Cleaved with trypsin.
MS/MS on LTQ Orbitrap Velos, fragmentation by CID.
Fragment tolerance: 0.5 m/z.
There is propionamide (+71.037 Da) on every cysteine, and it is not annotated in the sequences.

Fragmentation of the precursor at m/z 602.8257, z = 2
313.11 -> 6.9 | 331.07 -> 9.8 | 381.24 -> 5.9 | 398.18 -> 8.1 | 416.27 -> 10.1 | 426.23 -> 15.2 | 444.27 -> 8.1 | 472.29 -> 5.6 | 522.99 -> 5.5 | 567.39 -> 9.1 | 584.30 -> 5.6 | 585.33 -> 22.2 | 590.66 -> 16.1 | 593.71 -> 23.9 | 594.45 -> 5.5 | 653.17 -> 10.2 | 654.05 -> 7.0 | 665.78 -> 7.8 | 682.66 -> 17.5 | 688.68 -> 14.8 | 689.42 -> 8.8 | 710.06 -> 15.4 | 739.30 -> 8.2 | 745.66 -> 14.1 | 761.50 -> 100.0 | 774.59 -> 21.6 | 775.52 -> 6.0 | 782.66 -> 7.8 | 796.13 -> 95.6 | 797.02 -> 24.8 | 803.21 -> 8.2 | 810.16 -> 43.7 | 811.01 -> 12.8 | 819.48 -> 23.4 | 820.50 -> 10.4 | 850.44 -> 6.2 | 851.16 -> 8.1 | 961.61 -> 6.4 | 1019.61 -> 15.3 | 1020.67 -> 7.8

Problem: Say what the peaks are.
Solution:
761.50  y6+
381.24  y6++
961.61  y8+
331.07  b3+
444.27  b4+
782.66  b7+
472.29  y8-H2O++
313.11  b3-H2O+
426.23  b4-H2O+
416.27  a4+
593.71  precursor-H2O++

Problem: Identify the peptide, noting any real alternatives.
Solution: WGSIPLQTFR [near certain]

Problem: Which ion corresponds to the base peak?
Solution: m/z 761.50: y6+, the last 6 residues (PLQTFR), charge 1+.

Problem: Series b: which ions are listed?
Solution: b3, b4 and b7.